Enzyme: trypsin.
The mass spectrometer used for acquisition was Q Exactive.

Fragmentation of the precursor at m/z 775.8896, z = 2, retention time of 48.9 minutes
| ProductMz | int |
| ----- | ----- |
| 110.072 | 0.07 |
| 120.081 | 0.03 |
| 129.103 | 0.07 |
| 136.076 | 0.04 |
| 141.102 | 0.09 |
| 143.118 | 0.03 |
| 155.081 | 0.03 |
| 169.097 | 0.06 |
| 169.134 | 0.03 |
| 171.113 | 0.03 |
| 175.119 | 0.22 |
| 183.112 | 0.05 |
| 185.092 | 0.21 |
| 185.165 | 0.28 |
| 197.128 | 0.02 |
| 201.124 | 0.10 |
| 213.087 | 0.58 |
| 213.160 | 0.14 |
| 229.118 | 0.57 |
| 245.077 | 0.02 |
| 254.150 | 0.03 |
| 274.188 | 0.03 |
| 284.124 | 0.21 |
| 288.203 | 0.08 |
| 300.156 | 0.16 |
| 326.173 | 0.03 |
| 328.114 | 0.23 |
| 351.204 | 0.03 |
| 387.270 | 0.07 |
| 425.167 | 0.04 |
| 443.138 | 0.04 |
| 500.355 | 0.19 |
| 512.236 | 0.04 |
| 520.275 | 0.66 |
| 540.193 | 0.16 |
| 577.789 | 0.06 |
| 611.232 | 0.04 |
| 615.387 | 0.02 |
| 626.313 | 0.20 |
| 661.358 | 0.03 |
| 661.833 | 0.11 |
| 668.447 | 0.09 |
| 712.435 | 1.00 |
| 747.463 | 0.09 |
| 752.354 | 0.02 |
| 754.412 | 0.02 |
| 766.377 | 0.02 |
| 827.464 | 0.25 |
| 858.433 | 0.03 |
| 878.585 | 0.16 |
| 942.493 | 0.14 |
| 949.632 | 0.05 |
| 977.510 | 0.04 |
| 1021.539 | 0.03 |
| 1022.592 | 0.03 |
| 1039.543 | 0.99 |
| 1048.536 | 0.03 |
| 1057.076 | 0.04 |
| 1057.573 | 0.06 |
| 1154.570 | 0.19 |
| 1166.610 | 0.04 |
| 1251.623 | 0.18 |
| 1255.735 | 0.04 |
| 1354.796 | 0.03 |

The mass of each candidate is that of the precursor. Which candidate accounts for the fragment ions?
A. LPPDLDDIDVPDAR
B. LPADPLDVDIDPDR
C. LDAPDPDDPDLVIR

The answer is C.

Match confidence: almost certain, 99%
Annotation: 712.435 (y6); 1039.543 (y9); 520.275 (y9++); 213.087 (internal PD); 229.118 (b2); 185.165 (internal LV-CO); 827.464 (y7); 328.114 (internal DPD); 175.119 (y1); 284.124 (internal DAP); 185.092 (internal PD-CO); 626.313 (y11++); 500.355 (y4); 1154.570 (y10); 1251.623 (y11); 300.156 (b3); 540.193 (internal PDPDD); 213.160 (internal LV); 942.493 (y8); 661.833 (y12++); 201.124 (a2); 141.102 (internal AP-CO); 288.203 (y2); 387.270 (y3); 169.097 (internal AP); 577.789 (y10++); 443.138 (internal DPDD); 425.167 (internal PDPD); 512.236 (b5); 326.173 (internal PDL); 1021.539 (y9-H2O); 615.387 (y5)